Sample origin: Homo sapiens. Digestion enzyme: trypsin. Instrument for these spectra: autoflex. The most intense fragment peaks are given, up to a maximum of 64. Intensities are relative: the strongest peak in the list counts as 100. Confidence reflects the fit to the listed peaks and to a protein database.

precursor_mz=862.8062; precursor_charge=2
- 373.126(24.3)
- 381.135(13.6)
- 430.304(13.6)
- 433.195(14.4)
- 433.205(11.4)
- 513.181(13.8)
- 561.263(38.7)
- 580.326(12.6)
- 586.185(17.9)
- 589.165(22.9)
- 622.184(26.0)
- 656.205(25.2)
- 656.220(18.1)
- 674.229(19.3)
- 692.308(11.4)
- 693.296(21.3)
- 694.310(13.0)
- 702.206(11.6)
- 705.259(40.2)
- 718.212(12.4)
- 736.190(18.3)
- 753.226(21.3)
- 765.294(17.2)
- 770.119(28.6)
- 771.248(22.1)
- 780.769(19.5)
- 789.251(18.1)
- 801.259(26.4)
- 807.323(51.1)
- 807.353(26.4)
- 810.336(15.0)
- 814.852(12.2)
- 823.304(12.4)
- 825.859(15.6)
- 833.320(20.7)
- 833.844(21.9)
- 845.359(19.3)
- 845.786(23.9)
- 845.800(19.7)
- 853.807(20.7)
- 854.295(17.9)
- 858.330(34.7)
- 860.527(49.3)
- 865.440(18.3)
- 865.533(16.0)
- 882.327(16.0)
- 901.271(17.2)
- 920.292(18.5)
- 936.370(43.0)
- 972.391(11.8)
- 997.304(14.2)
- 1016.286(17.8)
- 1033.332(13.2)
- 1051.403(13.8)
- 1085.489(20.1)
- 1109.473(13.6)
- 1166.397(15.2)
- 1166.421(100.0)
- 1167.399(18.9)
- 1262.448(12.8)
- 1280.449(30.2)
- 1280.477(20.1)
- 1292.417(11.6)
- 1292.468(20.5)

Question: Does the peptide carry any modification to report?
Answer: No reportable modification.

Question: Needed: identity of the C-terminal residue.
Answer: The residue is arginine (R).

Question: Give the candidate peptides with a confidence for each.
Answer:
1. EGEENDDEDMQEER (very strong)

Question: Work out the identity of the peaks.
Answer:
* 1166.421 = y9
* 807.323 = y6
* 936.370 = y7
* 705.259 = y11++
* 561.263 = y4
* 771.248 = b7-H2O
* 853.807 = p-H2O++
* 1280.477 = y10
* 674.229 = b6
* 656.220 = b6-H2O
* 789.251 = b7
* 854.295 = p-NH3++
* 1016.286 = b9-NH3
* 901.271 = b8-NH3
* 1051.403 = y8
* 1033.332 = b9
* 1262.448 = y10-H2O
* 1292.417 = b11
* 433.205 = y3
* 692.308 = y5

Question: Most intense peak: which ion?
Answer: The peak at m/z 1166.421 is assigned to y9, which represents the last 9 residues (DDEDMQEER), charge 1+.

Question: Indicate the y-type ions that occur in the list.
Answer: y3, y4, y5, y6, y7, y8, y9, y10 and y11.